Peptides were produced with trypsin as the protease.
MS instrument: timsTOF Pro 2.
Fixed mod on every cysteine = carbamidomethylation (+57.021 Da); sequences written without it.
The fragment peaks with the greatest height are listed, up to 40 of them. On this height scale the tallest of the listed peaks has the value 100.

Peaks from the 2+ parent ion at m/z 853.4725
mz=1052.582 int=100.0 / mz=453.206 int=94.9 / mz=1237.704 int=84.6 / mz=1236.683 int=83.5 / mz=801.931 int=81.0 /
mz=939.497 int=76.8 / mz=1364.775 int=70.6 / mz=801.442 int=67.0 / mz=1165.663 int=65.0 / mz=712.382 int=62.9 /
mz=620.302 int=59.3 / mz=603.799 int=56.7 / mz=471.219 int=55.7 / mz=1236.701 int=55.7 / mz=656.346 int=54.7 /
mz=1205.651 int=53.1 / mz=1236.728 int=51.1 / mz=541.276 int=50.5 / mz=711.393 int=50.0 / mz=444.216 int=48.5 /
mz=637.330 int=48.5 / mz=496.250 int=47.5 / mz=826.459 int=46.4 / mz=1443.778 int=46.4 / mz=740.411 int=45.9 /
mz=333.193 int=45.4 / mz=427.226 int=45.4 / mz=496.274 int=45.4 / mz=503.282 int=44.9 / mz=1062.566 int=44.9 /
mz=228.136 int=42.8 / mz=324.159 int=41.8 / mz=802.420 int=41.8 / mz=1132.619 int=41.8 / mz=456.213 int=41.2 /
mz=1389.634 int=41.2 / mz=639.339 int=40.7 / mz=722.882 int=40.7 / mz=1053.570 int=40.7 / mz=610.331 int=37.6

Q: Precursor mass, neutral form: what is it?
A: Neutral mass: 1704.930 Da; formula: (m/z − 1.00728) × 2.

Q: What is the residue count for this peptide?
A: The peptide has 16 residues.

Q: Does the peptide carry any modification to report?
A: None to report.

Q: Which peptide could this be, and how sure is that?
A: NLNQALLDLHALGSAR 99%

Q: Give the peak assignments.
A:
1052.582 → y10
453.206 → b4-17
1237.704 → y12+i
939.497 → y9
1364.775 → y13
1165.663 → y11
1236.701 → y12
541.276 → b5
711.393 → y7
637.330 → b6-17
1443.778 → b14-17
333.193 → y3
228.136 → b2
1132.619 → b10
610.331 → y12-17^2